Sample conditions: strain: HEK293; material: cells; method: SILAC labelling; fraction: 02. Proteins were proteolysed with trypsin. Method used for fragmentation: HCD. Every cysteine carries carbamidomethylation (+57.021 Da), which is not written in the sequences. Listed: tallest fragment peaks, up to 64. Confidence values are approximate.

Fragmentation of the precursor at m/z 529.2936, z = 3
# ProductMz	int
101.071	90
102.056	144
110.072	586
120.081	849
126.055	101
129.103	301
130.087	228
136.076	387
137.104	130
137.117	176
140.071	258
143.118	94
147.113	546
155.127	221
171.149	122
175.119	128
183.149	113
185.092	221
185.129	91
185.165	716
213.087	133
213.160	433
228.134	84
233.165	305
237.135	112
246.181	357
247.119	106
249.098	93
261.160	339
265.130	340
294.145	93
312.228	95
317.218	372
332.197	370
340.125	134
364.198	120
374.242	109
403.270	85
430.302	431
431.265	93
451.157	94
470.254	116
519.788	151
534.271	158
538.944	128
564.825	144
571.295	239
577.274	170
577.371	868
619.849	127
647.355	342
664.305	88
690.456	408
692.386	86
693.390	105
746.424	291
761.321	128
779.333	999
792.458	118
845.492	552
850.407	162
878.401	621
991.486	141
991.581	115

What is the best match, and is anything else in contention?
ETVQHSDVLFLAVK
Certainty: 99%

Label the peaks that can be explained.
101.07 imm. Q | 102.06 a1 | 110.07 imm. H | 120.08 imm. F | 129.10 y1-H2O | 130.09 y1-NH3 | 147.11 y1 | 185.13 internal LA | 213.09 b2-H2O | 228.13 internal VQ | 233.17 internal LF-CO | 246.18 y2 | 261.16 internal LF | 317.22 y3 | 332.20 internal FLA | 340.13 internal HSD | 430.30 y4 | 431.27 internal FLAV | 564.83 y10²⁺ | 577.27 b5-H2O | 577.37 y5 | 619.85 y11-H2O²⁺ | 664.31 b6-H2O | 690.46 y6 | 779.33 b7-H2O | 878.40 b8-H2O | 991.49 b9-H2O | 991.58 y9
Another precursor seems to contribute: LVVVLCNLK/2 at m/z 529.33, with 213.16 b2 | 312.23 b3 | 374.24 y3 | 534.27 y4 | 647.36 y5 | 746.42 y6 | 845.49 y7